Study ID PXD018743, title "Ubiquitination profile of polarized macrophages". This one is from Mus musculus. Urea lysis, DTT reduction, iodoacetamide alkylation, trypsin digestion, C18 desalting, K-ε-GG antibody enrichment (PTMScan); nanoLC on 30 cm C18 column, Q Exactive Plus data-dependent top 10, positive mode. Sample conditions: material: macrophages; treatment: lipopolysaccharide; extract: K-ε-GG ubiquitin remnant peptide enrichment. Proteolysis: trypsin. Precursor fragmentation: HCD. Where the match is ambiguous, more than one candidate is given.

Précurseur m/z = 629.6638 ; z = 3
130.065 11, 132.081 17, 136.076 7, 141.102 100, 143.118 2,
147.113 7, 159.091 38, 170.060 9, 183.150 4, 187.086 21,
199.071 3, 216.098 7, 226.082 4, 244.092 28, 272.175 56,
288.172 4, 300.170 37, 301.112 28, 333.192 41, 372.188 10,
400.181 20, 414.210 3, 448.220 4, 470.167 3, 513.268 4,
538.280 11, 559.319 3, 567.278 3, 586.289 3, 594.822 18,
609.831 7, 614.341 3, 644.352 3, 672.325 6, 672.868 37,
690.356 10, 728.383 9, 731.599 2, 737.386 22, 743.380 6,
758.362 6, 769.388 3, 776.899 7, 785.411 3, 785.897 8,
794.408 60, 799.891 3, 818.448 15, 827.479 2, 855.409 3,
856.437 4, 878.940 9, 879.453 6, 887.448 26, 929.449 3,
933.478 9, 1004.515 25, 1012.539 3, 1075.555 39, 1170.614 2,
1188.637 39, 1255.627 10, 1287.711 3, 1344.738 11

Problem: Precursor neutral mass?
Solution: Applying (m/z − 1.00728) × 3 yields 1885.970 Da.

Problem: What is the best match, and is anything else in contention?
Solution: LWNEGVLAADKK[GG]DWK
ID confidence: secure
Alternatives: none

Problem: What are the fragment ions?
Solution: 794.408 [y13^2+], 272.175 [a2], 333.192 [y2], 1075.555 [y8], 1188.637 [y9], 159.091 [W immonium], 672.868 [y11^2+], 300.170 [b2], 301.112 [internal-NEG], 244.092 [internal-NE], 887.448 [y14^2+], 1004.515 [y7], 737.386 [y12^2+], 400.181 [internal-NEGV], 594.822 [y9^2+], 818.448 [y5], 1344.738 [y11], 538.280 [y8^2+], 690.356 [y4], 933.478 [y6], 728.383 [y12-18^2+], 878.940 [y14-17^2+], 785.897 [y13-17^2+], 147.113 [y1], 216.098 [y3-17^2+], 448.220 [y3], 226.082 [internal-NE-18], 785.411 [y13-18^2+], 644.352 [y10^2+], 414.210 [b3], 1287.711 [y10], 769.388 [b13-17^2+], 1170.614 [y9-18]

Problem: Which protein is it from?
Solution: Neutrophil cytosol factor 2 (Ncf2, O70145), residues 9 to 23.

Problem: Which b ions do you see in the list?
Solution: b2 and b3.

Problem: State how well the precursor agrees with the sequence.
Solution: The theoretical value, m/z 629.6635, yields a relative error of +0.5 ppm.